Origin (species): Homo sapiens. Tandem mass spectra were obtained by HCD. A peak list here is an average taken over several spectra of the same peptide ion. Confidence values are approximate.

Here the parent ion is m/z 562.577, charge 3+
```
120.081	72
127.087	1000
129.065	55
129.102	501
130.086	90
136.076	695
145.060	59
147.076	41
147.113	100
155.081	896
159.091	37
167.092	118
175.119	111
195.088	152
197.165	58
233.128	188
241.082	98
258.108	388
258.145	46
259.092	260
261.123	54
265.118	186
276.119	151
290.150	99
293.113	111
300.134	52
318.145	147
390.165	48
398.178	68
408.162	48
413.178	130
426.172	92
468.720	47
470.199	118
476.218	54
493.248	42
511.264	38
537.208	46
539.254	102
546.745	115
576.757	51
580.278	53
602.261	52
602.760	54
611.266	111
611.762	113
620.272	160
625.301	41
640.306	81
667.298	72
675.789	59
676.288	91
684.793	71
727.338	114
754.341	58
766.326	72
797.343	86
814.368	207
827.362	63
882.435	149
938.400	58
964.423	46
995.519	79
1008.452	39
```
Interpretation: GPYESGSGHSSGLGHQE
Assignment confidence: high, 99%
PTMs: none; Monoisotopic mass: 1684.7077 Da; Explained intensity: 71%; Protein match: Hornerin (HRNR, Q86YZ3)
Fragment annotation: 276.119 [y2], 413.178 [y3], 470.199 [y4], 640.306 [y6], 727.338 [y7], 814.368 [y8], 476.218 [y9++], 1008.452 [y10], 576.757 [y12++], 620.272 [y13++], 684.793 [y14++], 766.326 [y15++], 155.081 [b2], 318.145 [b3], 258.108 [y2-H2O], 259.092 [y2-NH3], 797.343 [y8-NH3], 611.266 [y13-H2O++], 611.762 [y13-NH3++], 675.789 [y14-H2O++], 300.134 [b3-H2O], 127.087 [a2], 290.150 [a3], 145.060 [internal SG], 167.092 [internal GH-CO], 195.088 [internal GH], 233.128 [internal PY-CO], 258.145 [internal SGL], 261.123 [internal PY], 265.118 [internal YE-CO], 293.113 [internal YE], 390.165 [internal PYE], 136.076 [imm. Y], 676.288 [y14-H2O++ M+1]